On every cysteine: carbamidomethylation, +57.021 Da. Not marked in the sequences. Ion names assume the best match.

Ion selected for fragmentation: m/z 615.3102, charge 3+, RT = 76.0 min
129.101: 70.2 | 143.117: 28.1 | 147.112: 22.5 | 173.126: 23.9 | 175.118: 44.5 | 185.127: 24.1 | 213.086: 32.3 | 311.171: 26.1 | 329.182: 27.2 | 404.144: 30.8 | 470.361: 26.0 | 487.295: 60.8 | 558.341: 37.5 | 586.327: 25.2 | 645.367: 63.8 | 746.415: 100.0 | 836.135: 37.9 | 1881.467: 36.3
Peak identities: 175.118 -> y1, 487.295 -> y5, 558.341 -> y6, 645.367 -> y7, 746.415 -> y8, 213.086 -> internal PD
Proposed peptide: ADGIEPDMGVITSAGVVGR - 0.90
Modified residues: none
Molecular formula: C77H130N22O28S
Theoretical neutral mass: 1842.9146 Da
Precursor error: -3.1 ppm
Matched intensity: 47%
Bonds covered: 5 of 18
Protein: Cell shape-determining protein MreC (NITMOv2_0869, A0A0K2G8W5)
Position in protein: 145-163
Measured neutral mass: 1842.909 Da
Order not fixed by the main ion series: A1-I11, G15-G18

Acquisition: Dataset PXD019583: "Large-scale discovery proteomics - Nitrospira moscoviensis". Organism: Nitrospira moscoviensis. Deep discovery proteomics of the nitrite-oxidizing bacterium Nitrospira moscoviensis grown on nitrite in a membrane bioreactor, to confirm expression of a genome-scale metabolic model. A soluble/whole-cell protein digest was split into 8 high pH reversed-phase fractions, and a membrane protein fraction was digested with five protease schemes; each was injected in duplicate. Cleavage enzyme: trypsin. What were the spectra measured on? Q Exactive.